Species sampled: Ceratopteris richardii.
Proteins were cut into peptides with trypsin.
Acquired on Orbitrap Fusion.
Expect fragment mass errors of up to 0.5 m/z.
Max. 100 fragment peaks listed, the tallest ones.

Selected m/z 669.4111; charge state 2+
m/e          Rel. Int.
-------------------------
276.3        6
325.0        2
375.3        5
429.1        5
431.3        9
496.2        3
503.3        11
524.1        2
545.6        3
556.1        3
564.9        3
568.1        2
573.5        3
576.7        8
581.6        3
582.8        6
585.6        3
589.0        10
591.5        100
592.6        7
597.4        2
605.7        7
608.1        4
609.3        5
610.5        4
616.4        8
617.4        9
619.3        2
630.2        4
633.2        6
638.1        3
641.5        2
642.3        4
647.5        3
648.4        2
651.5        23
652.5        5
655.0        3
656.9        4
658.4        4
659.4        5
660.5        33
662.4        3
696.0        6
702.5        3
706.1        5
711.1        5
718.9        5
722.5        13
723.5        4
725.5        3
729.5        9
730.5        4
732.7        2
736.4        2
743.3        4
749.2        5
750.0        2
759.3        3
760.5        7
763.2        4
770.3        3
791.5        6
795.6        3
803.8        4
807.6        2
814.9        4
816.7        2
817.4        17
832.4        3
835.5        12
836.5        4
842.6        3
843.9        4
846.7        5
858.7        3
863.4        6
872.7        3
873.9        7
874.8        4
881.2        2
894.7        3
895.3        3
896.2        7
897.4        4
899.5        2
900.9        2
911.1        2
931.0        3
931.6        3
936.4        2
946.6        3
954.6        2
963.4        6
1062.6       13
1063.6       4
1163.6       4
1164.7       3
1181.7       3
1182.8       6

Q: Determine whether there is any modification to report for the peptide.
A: Modifications to report: none.

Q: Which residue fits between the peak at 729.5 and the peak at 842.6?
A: Difference 113.1, in line with leucine or isoleucine (L/I) (residue mass 113.1).

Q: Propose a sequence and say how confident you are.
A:
1. GVPELLLIQVTR, firm

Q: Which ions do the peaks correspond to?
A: y2 (276.3), y3 (375.3), y4 (503.3), y10++ (591.5), b6 (609.3), y5 (616.4), precursor-H2O++ (660.5), b7 (722.5), b7 13C (723.5), y6 (729.5), y6 13C (730.5), b8-H2O (817.4), b8 (835.5), b8 13C (836.5), y7 (842.6), b9-NH3 (946.6), b10 (1062.6), b10 13C (1063.6), y10 (1181.7)

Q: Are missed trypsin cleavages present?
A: No site was missed.

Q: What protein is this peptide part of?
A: Uncharacterized protein (KP509_36G056500, A0A8T2QCR6), residues 121 to 132.

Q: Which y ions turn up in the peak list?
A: y2, y3, y4, y5, y6, y7 and y10.